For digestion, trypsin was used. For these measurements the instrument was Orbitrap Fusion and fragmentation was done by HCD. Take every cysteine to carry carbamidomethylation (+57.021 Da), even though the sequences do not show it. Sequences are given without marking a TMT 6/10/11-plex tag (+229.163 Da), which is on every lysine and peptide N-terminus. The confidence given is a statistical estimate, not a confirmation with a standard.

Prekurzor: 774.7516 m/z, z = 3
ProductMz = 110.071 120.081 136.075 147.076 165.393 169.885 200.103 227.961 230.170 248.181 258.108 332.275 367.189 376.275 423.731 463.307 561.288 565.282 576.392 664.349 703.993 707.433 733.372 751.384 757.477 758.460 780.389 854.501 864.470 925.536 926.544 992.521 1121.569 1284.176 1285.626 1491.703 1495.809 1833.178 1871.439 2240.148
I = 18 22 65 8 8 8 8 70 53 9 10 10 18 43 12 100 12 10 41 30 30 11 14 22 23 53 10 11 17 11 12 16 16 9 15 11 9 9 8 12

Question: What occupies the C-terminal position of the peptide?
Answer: K, that is, lysine.

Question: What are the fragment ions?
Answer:
mz,ion
376.275,y1
463.307,y2
576.392,y3
707.433,y4
854.501,y5
925.536,y6
565.282,b3
664.349,b4
751.384,b5
864.470,b6
992.521,b7
1121.569,b8
733.372,b5-18
258.108,QE internal
120.081,imm. F
136.075,imm. Y
230.170,tag ion
926.544,y6 M+1

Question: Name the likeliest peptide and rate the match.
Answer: DGYVSLQEYIAFMISK (99%)

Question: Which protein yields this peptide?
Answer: Spectrin alpha chain (alpha-Spec, P13395), residues 2325 to 2340.

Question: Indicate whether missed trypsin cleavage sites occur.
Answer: Zero.

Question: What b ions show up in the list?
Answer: b3, b4, b5, b6, b7 and b8.

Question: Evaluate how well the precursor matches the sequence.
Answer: Calculated m/z: 774.7534; error: -2.3 ppm.